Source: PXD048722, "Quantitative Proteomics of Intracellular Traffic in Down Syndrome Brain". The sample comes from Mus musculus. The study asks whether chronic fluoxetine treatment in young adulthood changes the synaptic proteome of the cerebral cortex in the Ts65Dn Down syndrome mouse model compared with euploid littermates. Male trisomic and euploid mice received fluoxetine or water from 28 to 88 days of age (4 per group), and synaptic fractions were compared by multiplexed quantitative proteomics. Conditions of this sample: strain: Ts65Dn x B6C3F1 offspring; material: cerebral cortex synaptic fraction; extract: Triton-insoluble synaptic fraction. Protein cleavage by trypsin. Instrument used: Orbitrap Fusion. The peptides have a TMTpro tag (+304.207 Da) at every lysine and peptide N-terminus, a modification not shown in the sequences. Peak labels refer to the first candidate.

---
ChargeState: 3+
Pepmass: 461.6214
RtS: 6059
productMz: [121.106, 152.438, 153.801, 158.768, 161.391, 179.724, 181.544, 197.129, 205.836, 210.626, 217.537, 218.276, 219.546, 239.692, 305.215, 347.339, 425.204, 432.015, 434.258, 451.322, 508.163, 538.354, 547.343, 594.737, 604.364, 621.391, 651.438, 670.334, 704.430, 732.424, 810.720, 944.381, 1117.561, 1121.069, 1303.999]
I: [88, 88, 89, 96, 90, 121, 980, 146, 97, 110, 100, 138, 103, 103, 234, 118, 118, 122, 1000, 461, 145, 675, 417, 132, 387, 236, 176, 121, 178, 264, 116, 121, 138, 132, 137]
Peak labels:
451.322	y1 +K
538.354	y2 +S
651.438	y3 +L
434.258	b1 +E
547.343	b2 +L
604.364	b3 +G
732.424	b4 +Q
704.430	a4
305.215	intact tag
ID: ELGQLSK
Estimated probability: 99%
Mods: only the fixed ones
Precursor mass error: -0.2 ppm
Explained intensity: 49%
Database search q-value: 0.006
Protein: Protein unc-13 homolog A (Unc13a, Q4KUS2)
Residues: 1444-1450
Order taken from the database: none